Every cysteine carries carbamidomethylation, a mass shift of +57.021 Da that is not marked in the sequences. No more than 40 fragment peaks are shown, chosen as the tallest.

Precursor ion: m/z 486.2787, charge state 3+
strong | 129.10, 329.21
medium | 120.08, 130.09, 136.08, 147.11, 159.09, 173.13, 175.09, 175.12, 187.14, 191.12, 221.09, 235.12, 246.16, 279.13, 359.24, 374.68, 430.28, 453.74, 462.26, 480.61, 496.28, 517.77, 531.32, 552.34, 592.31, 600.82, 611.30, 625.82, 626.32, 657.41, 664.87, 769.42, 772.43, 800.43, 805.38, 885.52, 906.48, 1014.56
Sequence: KKWELDGRPLSK
Est. probability: 0.99
PTMs: none
Molecular formula: C66H109N19O18
Calculated mass: 1455.8198 Da
Mass error: -3.8 ppm
Ions assigned: [(147.11, "y1"), (657.41, "y6"), (329.21, "y6++"), (772.43, "y7"), (885.52, "y8"), (1014.56, "y9"), (600.82, "y10++"), (664.87, "y11++"), (129.10, "b2++"), (800.43, "b6"), (130.09, "y1-NH3"), (592.31, "y10-NH3++"), (480.61, "prec-NH3+++"), (159.09, "immonium W")]

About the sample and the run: Cleaved with trypsin. Which instrument and fragmentation? Q Exactive and HCD.